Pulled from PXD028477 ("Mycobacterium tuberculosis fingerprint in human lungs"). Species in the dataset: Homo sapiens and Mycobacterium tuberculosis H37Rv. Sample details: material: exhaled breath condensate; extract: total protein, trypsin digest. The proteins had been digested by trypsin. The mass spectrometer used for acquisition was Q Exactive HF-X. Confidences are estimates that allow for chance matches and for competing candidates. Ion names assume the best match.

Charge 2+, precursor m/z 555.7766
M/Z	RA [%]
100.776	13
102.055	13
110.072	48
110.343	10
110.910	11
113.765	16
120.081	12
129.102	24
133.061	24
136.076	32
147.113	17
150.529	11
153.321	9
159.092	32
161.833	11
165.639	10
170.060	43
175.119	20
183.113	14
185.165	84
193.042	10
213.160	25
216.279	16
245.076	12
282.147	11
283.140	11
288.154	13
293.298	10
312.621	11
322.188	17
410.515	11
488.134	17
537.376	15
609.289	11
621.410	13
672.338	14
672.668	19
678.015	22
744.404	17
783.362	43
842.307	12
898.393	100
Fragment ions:
ion	m/z
imm. E	102.055
imm. F	120.081
y1	175.119
a2	185.165
b2	213.160
y2	322.188
y7	783.362
y8	898.393
Likeliest peptide: VIDSSTGEFR, firm, 98%
Elemental formula: C47H75N13O18
Monoisotopic mass: 1109.5353 Da
Precursor mass error: +3.0 ppm
Explained intensity: 35%
Bond coverage: 4 of 9
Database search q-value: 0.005
Measured neutral mass: 1109.539 Da